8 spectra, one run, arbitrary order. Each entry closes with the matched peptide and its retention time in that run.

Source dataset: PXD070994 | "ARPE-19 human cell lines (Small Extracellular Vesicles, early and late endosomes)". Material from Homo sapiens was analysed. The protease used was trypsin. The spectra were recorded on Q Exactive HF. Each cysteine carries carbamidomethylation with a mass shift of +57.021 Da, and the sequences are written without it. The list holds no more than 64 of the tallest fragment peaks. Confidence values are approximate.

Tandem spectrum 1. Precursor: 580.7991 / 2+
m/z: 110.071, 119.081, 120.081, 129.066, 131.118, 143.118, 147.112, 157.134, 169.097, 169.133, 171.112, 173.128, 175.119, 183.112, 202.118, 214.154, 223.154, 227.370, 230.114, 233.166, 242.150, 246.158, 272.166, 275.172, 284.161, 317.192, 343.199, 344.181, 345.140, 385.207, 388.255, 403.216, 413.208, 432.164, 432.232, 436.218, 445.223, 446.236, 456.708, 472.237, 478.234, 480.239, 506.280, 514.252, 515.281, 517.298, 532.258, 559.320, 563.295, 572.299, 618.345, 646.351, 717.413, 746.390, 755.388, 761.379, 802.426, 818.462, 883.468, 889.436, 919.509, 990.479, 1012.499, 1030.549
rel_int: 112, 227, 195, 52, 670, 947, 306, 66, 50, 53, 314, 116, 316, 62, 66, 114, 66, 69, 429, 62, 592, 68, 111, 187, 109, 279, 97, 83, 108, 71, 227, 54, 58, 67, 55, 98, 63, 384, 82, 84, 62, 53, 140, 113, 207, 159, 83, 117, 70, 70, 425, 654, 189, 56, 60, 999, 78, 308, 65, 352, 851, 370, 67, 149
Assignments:
- y1, 175.119
- y2, 246.158
- y3, 317.192
- y4, 446.236
- y5, 559.320
- y6, 646.351
- y7, 761.379
- y8, 889.436
- y8 2+, 445.223
- y9, 990.479
- b2, 171.112
- y8-H2O 2+, 436.218
- a2, 143.118
- int(TQD), 345.140
- int(IEAA), 385.207
Proposed peptide: GITQDSIEAAR [99%]
Likely co-fragmented peptide: IQTTVTELQK [z=2] - y1 147.112, b2 242.150, y2 275.172, b3 343.199, y3 388.255, y4 517.298, y5 618.345, y6 717.413, y7 818.462, y8 919.509
Recorded at 28.4 min

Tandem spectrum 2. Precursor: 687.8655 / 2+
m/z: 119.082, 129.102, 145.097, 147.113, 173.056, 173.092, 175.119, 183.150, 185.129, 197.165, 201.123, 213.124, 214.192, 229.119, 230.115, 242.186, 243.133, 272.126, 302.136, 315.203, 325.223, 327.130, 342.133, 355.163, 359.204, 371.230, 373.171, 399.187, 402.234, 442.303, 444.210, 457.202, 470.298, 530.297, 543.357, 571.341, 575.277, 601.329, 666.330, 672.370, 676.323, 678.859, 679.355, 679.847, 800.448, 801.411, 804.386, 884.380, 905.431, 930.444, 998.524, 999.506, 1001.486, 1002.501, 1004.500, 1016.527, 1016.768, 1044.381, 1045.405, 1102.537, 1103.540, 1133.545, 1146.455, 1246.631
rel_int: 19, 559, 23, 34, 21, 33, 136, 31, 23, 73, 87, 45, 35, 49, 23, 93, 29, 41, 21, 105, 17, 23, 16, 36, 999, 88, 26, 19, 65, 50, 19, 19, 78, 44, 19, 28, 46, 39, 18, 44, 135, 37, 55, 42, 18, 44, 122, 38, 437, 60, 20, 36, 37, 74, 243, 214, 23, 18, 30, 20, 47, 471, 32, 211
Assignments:
- y1, 175.119
- y3, 359.204
- y5, 575.277
- y6, 676.323
- y7, 804.386
- y8, 905.431
- y9, 1004.500
- y10, 1133.545
- y11, 1246.631
- b2, 242.186
- b3, 371.230
- b4, 470.298
- b5, 571.341
- b7, 800.448
- b9, 1016.527
- y4-NH3, 457.202
- y8-H2O 2+, 444.210
- b9-H2O, 998.524
- b9-NH3, 999.506
- a2, 214.192
- a4, 442.303
- parent-H2O 2+, 678.859
- parent-NH3 2+, 679.355
- int(VT), 201.123
- int(EV), 229.119
- int(TQ), 230.115
- int(LE), 243.133
Proposed peptide: KLEVTQTTDPSR [99%]
Likely co-fragmented peptide: GDVTAEEAAGASPAK [z=2] - y1 147.113, b2 173.056, b3 272.126, y3 315.203, b4 373.171, y4 402.234, y6 530.297, y7 601.329, y8 672.370, y9 801.411, y11 1001.486, y12 1102.537
Recorded at 21.4 min

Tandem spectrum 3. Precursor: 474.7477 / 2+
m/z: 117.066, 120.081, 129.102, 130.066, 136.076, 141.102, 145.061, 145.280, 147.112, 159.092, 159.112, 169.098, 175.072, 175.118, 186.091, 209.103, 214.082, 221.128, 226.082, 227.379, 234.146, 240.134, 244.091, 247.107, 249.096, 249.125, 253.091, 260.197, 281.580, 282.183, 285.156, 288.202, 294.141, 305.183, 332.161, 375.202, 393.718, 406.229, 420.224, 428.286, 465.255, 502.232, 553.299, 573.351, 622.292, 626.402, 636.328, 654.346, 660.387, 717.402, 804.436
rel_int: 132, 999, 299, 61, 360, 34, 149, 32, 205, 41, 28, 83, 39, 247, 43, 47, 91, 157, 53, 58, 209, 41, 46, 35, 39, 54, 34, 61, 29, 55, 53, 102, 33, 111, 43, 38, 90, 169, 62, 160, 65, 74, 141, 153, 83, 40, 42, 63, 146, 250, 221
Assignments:
- y1, 175.118
- y2, 288.202
- y4, 573.351
- y5, 660.387
- y6, 717.402
- y7, 804.436
- b2, 145.061
- y7-H2O 2+, 393.718
- b3-H2O, 214.082
- a2, 117.066
- immonium W, 159.092
Proposed peptide: GSSGSVWLR [99%]
Recorded at 37.1 min

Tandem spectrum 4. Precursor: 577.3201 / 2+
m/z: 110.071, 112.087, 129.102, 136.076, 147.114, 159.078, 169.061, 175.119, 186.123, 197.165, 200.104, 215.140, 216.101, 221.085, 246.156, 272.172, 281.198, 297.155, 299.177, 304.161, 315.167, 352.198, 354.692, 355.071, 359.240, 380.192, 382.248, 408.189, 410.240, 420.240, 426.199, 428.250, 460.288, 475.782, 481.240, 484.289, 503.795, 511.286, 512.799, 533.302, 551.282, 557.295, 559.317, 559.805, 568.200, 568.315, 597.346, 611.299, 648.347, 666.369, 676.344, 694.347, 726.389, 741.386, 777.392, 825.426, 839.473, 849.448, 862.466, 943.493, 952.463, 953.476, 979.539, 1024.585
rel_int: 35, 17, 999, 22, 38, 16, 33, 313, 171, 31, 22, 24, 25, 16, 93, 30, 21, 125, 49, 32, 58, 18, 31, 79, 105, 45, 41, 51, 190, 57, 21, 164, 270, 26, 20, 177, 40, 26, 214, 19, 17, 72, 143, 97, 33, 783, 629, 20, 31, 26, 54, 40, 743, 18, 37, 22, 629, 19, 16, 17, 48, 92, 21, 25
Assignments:
- y1, 175.119
- y2, 246.156
- y3, 359.240
- y4, 460.288
- y5, 597.346
- y5 2+, 299.177
- y6, 726.389
- y7, 839.473
- y7 2+, 420.240
- y8 2+, 484.289
- y9, 1024.585
- y9 2+, 512.799
- b3, 315.167
- b4, 428.250
- b5, 557.295
- b6, 694.347
- y6-H2O 2+, 354.692
- y9-H2O 2+, 503.795
- b2-H2O, 169.061
- b3-H2O, 297.155
- b4-H2O, 410.240
- b6-H2O, 676.344
- b7-H2O, 777.392
- a2, 159.078
- parent-H2O 2+, 568.315
- int(GK), 186.123
- int(TL), 215.140
- int(HTL), 352.198
- int(LEH), 380.192
- int(LEHT), 481.240
- immonium H, 110.071
- immonium R-NH3, 112.087
Proposed peptide: EGKLEHTLAR [99%]
Recorded at 21.4 min

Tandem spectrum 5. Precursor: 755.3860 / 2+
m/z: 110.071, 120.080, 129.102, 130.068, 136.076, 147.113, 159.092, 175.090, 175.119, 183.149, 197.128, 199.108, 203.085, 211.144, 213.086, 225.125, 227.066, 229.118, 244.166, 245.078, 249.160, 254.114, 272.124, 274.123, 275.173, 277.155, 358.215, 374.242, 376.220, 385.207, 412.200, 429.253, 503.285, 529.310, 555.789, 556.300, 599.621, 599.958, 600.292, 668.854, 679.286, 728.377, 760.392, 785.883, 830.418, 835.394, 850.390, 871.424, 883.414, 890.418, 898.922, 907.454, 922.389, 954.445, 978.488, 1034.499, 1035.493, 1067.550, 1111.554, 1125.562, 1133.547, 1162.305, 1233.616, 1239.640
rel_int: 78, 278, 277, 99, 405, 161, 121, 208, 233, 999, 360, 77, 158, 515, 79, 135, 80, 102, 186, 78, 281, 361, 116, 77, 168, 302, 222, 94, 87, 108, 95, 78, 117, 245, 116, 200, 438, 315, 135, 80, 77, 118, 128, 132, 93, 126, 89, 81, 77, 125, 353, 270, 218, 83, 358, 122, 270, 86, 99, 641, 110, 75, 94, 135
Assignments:
- y1, 147.113
- y2, 275.173
- y3, 374.242
- y4, 503.285
- y6, 760.392
- y7, 907.454
- y8, 978.488
- y9, 1125.562
- b3, 272.124
- b4, 385.207
- y1-H2O, 129.102
- y7-NH3, 890.418
- b3-H2O, 254.114
- int(PIF), 358.215
- int(PIFA), 429.253
- immonium F, 120.080
Proposed peptide: SSPIFAFQEEVQK [99%]
Recorded at 71.5 min

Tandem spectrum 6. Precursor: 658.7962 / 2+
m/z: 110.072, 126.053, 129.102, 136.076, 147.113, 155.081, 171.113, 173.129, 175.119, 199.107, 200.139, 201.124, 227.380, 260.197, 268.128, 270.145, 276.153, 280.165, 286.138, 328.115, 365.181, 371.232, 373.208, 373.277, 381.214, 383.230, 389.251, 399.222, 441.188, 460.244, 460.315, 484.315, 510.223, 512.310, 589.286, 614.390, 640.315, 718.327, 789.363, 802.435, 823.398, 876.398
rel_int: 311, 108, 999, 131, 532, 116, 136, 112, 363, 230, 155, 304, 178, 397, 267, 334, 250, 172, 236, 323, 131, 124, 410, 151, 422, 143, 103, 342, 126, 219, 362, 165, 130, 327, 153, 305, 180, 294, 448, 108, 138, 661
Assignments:
- y1, 147.113
- y2, 276.153
- y3, 373.208
- y4, 460.244
- y5, 589.286
- y6, 718.327
- y7, 789.363
- y8, 876.398
- b3, 328.115
- y1-H2O, 129.102
- b5-H2O, 510.223
Proposed peptide: [Gln->pyro-Glu]-QSELSAEESPEK [99%]
Recorded at 27.1 min

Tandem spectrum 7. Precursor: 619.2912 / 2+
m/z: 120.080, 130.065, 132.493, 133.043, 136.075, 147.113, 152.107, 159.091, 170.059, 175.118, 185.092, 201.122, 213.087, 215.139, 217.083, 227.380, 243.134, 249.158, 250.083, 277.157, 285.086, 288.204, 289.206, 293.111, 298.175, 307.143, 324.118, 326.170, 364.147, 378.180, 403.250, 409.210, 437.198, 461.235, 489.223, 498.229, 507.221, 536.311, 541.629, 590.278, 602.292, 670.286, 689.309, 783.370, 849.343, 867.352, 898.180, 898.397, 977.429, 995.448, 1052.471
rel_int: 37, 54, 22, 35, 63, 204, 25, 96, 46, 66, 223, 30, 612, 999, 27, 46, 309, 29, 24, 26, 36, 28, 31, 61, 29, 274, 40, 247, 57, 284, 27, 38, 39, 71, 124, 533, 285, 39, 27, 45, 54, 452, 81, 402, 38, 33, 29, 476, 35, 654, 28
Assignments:
- y1, 147.113
- y2, 307.143
- y3, 378.180
- y4, 507.221
- y5, 670.286
- y6, 783.370
- y7, 898.397
- y8, 995.448
- y8 2+, 498.229
- b2, 243.134
- y8-H2O, 977.429
- y8-H2O 2+, 489.223
- b4-H2O, 437.198
- a2, 215.139
- int(PD-CO), 185.092
- int(PD), 213.087
- int(LY-CO), 249.158
- int(LY), 277.157
- int(YE), 293.111
- int(PDL), 326.170
- int(YEA), 364.147
- int(PDLYEA), 689.309
- immonium C(cam), 133.043
- immonium Y, 136.075
Proposed peptide: LEPDLYEACK [99%]
Recorded at 35.5 min

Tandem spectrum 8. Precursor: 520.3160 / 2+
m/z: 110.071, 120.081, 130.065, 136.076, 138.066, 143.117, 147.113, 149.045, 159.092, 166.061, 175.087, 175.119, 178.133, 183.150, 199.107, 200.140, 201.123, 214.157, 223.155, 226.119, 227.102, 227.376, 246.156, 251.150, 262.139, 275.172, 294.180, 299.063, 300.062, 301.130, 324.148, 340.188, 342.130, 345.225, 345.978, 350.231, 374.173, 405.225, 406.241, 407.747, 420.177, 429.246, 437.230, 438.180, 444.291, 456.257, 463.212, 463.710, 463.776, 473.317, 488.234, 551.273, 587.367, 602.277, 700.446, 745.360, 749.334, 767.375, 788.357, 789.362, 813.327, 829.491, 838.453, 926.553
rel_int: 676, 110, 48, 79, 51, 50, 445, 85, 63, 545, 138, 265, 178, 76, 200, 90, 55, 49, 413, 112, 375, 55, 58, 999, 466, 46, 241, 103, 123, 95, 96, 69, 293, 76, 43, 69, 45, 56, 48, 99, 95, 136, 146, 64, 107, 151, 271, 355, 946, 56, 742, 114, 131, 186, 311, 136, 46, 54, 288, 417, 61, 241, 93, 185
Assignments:
- y1, 175.119
- y2, 246.156
- y3, 345.225
- y4, 473.317
- y5, 587.367
- y5 2+, 294.180
- y6, 700.446
- y7, 829.491
- y8, 926.553
- y8 2+, 463.776
- b3, 340.188
- y7-H2O 2+, 406.241
- a2, 183.150
Proposed peptide: IPELNKVAR [99%]
Likely co-fragmented peptide: LHWNPEDK [z=2] - y1 147.113, b2 251.150, y2 262.139, b3 437.230, y4 488.234, b4 551.273, y5 602.277, y6 788.357
Recorded at 29.0 min